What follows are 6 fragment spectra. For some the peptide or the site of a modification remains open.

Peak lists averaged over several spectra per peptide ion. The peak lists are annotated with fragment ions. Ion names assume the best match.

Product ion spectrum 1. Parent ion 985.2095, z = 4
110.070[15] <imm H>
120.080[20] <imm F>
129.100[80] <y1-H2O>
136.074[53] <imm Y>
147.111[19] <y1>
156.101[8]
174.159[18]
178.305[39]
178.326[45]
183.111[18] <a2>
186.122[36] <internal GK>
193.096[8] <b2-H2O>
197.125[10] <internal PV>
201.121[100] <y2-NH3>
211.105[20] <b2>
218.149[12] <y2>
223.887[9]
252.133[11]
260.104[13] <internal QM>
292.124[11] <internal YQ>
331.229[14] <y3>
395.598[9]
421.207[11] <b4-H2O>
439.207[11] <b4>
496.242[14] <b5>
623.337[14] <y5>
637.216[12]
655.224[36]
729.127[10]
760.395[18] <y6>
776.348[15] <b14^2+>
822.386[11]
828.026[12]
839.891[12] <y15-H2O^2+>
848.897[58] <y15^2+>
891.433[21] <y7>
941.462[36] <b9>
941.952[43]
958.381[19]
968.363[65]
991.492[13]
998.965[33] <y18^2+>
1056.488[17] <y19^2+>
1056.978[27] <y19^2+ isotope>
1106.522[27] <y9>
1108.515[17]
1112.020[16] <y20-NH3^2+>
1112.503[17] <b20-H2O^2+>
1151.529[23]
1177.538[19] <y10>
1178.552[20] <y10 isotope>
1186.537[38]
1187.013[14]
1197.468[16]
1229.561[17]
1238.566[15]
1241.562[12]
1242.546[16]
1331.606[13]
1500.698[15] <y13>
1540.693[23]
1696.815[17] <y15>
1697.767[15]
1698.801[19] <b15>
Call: E[Glu->pyro-Glu]VIDGYGKPATFYQM[Oxidation]QDN[Deamidated]GKPVEGHASQMHYELAK (confidence 98%)
Share of listed intensity explained: 60%
Backbone bonds with an ion: 18 of 34
Protein match: Lipopolysaccharide export system protein LptA (lptA, P0ADV1)
Residues: 84-118

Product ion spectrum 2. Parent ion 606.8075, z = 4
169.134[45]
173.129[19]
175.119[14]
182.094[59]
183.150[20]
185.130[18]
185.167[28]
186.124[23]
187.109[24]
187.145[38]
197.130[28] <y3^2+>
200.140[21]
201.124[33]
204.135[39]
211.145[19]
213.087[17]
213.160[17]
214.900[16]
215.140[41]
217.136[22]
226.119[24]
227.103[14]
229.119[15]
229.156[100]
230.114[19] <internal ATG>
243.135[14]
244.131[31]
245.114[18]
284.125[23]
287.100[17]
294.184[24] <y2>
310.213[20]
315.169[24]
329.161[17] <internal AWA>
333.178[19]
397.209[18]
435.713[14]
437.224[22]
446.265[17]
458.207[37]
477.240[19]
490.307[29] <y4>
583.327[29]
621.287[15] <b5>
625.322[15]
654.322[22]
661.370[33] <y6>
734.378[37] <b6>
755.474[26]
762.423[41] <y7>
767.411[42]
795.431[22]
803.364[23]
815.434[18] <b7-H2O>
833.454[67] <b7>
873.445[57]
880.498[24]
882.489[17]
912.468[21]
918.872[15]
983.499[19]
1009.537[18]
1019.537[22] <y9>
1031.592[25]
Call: FKETDLVTIGN[Deamidated]DAWATGNPVFK (confidence 90%)
Share of listed intensity explained: 21%
Backbone bonds with an ion: 9 of 21
Protein match: D-alanyl-D-alanine carboxypeptidase DacA (dacA, P0AEB2)
Residues: 92-113

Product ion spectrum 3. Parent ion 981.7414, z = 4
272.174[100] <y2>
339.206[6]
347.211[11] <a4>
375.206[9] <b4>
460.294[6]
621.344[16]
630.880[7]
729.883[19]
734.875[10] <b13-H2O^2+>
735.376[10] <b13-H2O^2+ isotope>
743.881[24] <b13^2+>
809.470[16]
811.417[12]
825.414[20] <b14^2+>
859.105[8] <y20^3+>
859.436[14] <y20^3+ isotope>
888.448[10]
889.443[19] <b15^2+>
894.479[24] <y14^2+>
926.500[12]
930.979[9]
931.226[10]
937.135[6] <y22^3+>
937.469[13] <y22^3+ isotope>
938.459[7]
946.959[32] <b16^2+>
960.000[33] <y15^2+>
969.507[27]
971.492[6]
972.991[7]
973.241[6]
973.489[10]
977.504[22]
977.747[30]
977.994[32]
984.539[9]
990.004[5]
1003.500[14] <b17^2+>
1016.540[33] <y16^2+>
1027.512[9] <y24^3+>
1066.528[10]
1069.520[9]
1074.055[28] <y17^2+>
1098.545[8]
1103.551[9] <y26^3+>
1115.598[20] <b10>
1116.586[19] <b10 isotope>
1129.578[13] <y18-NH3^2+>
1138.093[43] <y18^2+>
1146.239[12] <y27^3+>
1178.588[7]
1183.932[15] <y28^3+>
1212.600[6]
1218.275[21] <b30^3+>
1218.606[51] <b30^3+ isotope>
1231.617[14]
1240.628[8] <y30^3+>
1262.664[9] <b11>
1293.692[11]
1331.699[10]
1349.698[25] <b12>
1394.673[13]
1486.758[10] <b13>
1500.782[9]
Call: GFGLLQLDRDFSHYQDIMGWYNKRPSLWVEPR (confidence 90%)
Share of listed intensity explained: 64%
Backbone bonds with an ion: 15 of 31
Protein match: Glucans biosynthesis protein D (mdoD, P40120)
Residues: 336-367

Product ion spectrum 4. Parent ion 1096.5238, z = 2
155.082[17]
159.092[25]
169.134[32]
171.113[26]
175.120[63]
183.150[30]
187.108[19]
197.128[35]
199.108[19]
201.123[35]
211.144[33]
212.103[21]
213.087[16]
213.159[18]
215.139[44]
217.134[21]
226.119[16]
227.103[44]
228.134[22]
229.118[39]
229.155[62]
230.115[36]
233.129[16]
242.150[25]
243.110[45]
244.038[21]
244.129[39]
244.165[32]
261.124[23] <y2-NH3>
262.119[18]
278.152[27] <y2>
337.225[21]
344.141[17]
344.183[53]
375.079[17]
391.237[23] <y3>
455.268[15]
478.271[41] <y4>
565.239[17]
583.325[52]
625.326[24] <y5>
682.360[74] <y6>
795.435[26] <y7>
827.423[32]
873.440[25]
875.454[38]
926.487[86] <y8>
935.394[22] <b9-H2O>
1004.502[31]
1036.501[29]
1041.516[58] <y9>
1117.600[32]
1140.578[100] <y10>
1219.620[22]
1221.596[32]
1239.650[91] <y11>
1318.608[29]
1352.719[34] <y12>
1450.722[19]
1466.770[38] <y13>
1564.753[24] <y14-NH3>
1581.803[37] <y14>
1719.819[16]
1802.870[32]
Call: GAN[Deamidated]FGYDNLVVDMLGFSIMK (confidence 65%) / GANFGYDN[Deamidated]LVVDMLGFSIMK (confidence 35%)
Protein match: 2-dehydro-3-deoxyphosphooctonate aldolase (kdsA, P0A715)
Residues: 169-188

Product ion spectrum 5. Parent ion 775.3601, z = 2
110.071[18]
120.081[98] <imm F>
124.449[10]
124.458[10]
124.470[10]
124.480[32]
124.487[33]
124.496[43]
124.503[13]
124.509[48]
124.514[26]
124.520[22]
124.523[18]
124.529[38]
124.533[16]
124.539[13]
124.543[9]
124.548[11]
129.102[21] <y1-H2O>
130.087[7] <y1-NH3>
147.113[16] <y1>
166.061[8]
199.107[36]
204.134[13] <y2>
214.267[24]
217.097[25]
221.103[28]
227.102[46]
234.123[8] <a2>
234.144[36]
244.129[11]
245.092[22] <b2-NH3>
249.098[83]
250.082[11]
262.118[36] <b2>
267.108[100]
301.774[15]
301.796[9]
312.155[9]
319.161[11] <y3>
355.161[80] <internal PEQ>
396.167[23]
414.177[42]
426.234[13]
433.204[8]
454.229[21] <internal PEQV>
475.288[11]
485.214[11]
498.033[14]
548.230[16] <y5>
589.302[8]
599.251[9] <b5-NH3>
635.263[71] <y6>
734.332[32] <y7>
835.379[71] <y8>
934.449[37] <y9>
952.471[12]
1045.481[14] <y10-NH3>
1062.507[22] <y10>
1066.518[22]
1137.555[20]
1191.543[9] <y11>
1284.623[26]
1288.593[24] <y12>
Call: FNPEQVTVSNDN[Deamidated]GK (confidence 90%) / FNPEQVTVSN[Deamidated]DNGK (confidence 10%)
Share of listed intensity explained: 38%
Backbone bonds with an ion: 11 of 13
Protein match: Nicotinate phosphoribosyltransferase (pncB, P18133)
Residues: 93-106

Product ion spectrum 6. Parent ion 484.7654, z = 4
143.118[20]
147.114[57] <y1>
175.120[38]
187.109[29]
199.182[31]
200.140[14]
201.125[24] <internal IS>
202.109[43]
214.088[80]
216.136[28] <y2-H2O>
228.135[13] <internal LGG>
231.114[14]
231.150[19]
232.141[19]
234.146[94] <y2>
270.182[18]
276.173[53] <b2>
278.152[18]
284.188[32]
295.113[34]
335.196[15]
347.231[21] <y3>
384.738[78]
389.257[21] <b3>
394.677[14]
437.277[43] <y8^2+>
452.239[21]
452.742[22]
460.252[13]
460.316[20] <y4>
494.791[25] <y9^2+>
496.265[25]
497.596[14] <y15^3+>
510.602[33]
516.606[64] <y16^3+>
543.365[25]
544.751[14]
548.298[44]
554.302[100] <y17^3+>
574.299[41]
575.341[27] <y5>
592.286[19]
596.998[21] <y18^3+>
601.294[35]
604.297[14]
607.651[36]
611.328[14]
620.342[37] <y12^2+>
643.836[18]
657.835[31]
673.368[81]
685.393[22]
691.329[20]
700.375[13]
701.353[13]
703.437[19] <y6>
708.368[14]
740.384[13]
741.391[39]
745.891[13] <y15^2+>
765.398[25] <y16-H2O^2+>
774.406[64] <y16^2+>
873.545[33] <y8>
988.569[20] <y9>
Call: FKLGGGHGGHN[Deamidated]GLKDIISK (confidence 99%)
Share of listed intensity explained: 42%
Backbone bonds with an ion: 13 of 18
Protein match: Peptidyl-tRNA hydrolase (pth, P0A7D1)
Residues: 105-123

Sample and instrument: The analysed material came from Escherichia coli. Ions fragmented via HCD.